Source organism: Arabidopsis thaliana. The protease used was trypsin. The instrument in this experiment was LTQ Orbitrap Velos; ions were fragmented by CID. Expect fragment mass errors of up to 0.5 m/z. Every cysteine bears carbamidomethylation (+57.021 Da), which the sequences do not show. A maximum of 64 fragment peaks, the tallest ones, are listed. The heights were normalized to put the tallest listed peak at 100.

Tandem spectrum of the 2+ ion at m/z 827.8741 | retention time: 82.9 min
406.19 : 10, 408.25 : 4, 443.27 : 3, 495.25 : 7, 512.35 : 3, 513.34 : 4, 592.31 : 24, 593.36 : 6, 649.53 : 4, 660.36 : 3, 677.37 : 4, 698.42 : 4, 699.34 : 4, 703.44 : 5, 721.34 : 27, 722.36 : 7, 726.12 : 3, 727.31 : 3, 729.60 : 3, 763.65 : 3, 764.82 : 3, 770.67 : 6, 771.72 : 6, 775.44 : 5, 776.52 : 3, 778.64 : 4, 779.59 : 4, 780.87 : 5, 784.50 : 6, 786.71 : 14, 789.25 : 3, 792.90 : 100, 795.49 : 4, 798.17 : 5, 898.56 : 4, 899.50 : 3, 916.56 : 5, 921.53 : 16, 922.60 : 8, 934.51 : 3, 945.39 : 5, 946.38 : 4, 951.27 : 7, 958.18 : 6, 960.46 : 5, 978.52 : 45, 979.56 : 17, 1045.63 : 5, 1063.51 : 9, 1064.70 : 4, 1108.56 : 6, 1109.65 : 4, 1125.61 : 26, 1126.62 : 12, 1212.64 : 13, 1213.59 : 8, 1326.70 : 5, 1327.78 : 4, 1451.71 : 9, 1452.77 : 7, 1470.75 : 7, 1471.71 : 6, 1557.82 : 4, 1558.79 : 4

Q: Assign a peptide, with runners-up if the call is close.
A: PSGSNSFGSIEWSDGK
Posterior probability: 99%

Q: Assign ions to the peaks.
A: 978.52 is y9 | 721.34 is y6 | 1125.61 is y10 | 592.31 is y5 | 979.56 is y9 isotope | 921.53 is y8 | 1212.64 is y11 | 1126.62 is y10 isotope | 406.19 is y4 | 1451.71 is b14 | 1063.51 is b11 | 1213.59 is y11 isotope | 922.60 is y8 isotope | 1470.75 is y14 | 722.36 is y6 isotope | 593.36 is y5 isotope | 1108.56 is y10-17 | 1471.71 is y14 isotope | 1326.70 is y12 | 916.56 is b10-18 | 703.44 is y6-18 | 1045.63 is b11-18 | 960.46 is y9-18 | 1064.70 is b11 isotope | 1109.65 is y10-17 isotope | 1558.79 is y15 isotope | 1557.82 is y15 | 677.37 is b7 | 513.34 is b6-17 | 1327.78 is y12 isotope | 443.27 is b5 | 934.51 is b10 | 512.35 is b6-18 | 660.36 is b7-17

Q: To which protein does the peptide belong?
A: Subtilisin-like protease SBT1.7 (SBT1.7, O65351), residues 730 to 745; the same sequence is also encoded elsewhere (other genes: 4).

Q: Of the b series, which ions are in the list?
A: b5, b7, b10, b11 and b14.

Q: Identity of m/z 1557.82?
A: Identity of m/z 1557.82: y15 - the last 15 residues (SGSNSFGSIEWSDGK), charge 1+.